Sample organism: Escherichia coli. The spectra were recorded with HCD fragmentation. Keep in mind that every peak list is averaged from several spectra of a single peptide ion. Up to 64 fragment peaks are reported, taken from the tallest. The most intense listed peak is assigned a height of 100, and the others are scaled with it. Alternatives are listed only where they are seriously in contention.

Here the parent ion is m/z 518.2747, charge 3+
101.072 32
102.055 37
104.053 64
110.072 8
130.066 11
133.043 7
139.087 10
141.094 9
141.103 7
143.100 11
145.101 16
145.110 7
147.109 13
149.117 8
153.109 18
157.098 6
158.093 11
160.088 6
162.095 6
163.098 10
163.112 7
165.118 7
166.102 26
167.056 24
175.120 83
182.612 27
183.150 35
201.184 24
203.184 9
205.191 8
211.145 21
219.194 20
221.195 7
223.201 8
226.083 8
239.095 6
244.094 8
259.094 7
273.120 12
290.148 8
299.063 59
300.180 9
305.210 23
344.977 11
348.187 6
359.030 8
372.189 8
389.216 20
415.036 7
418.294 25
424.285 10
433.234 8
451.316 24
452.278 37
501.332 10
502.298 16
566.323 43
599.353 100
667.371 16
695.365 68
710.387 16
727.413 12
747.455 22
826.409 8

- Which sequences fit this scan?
  [+304.2054]-FNEMQPIVDR - firm

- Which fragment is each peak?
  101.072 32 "imm(Q)"
102.055 37 "imm(E)"
104.053 64 "imm(M)"
110.072 8 "?"
130.066 11 "?"
133.043 7 "?"
139.087 10 "?"
141.094 9 "?"
141.103 7 "?"
143.100 11 "?"
145.101 16 "?"
145.110 7 "?"
147.109 13 "?"
149.117 8 "?"
153.109 18 "?"
157.098 6 "?"
158.093 11 "y1-NH3+"
160.088 6 "?"
162.095 6 "?"
163.098 10 "?"
163.112 7 "?"
165.118 7 "?"
166.102 26 "?"
167.056 24 "?"
175.120 83 "y1+"
182.612 27 "?"
183.150 35 "internal PI-CO"
201.184 24 "?"
203.184 9 "?"
205.191 8 "?"
211.145 21 "internal PI"
219.194 20 "?"
221.195 7 "?"
223.201 8 "?"
226.083 8 "internal NE-H2O"
239.095 6 "?"
244.094 8 "internal NE"
259.094 7 "?"
273.120 12 "y2-NH3+"
290.148 8 "y2+"
299.063 59 "?"
300.180 9 "y5++"
305.210 23 "whole tag"
344.977 11 "?"
348.187 6 "?"
359.030 8 "?"
372.189 8 "y3-NH3+"
389.216 20 "y3+"
415.036 7 "?"
418.294 25 "?"
424.285 10 "a1+"
433.234 8 "?"
451.316 24 "?"
452.278 37 "b1+"
501.332 10 "?"
502.298 16 "y4+"
566.323 43 "b2+"
599.353 100 "y5+"
667.371 16 "a3+"
695.365 68 "b3+"
710.387 16 "y6-NH3+"
727.413 12 "y6+"
747.455 22 "?"
826.409 8 "b4+"